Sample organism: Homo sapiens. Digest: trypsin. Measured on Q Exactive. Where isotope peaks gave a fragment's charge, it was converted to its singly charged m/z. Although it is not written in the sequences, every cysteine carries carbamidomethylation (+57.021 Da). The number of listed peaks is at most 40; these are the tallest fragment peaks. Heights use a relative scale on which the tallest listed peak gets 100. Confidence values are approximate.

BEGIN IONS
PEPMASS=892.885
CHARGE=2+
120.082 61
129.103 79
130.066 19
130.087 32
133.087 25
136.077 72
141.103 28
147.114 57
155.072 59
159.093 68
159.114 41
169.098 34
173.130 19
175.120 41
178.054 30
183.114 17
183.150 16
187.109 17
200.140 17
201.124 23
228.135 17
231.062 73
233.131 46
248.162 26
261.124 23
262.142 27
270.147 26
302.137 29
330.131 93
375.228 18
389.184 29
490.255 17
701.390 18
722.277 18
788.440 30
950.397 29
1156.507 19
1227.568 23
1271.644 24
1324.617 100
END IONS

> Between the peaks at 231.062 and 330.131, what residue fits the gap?
Here the gap is 99.069, a match for valine (V) with its residue mass of 99.068.

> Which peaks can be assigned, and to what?
129.103 y1-H2O, 130.087 y1-NH3, 136.077 imm. Y, 147.114 y1, 231.062 b2, 262.142 y2, 270.147 int. PAT, 302.137 a3, 330.131 b3, 375.228 y3, 490.255 y4, 1227.568 y10, 1324.617 y11

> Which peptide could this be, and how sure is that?
DDVMPATYCEIDLDK
ID confidence: fairly confident, 90%